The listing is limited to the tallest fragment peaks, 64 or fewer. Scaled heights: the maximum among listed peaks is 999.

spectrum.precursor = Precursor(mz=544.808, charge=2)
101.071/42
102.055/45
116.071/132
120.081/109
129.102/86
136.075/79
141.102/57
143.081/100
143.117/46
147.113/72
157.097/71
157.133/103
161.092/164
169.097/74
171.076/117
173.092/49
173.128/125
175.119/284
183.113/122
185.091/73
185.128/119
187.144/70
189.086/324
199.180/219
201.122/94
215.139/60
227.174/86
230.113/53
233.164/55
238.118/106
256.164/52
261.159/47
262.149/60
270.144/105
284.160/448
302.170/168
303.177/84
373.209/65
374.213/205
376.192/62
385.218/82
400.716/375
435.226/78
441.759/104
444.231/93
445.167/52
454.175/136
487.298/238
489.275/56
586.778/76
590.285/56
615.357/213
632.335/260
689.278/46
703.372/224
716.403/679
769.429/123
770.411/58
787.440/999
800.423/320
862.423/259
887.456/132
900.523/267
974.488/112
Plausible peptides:
#1 STIATQLAQR (99%)
Bonds covered: 8 of 9
From protein: 2-phosphoglycerate kinase (MARPO_0072s0015, A0A2R6WN27)
Position in protein: 147-156
Species: Marchantia polymorpha
Residues whose order the peaks leave open: S1-T2
Assignments:
101.071,Imm-Q
157.133,internal IA-CO
161.092,a_2
171.076,b_2-H2O
173.092,internal AT
175.119,y_1
185.128,internal IA
187.144,internal TI-CO
189.086,b_2
215.139,internal TI
230.113,internal TQ
284.160,b_3-H2O
302.170,b_3
303.177,y_2
373.209,b_4
374.213,y_3
385.218,y_7-H2O 2+
441.759,y_8-H2O 2+
487.298,y_4
615.357,y_5
716.403,y_6
769.429,y_7-H2O
770.411,y_7-NH3
787.440,y_7
900.523,y_8

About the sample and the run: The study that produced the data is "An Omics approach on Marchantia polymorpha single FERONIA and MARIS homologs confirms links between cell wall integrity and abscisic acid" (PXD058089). The sample under study is from Marchantia polymorpha. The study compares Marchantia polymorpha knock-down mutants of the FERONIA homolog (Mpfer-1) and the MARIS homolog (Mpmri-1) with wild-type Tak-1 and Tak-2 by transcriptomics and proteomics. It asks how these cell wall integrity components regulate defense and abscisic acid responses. Recorded for this sample: run type: fraction series; material: thallus with rhizoids; pooled conditions: Tak-1, Tak-2, Mpfer-1, Mpmri-1; extract: strong cation exchange fractionation; fraction: SCX fraction 6. Proteolysis was carried out with trypsin. Setup: Q Exactive Plus, HCD.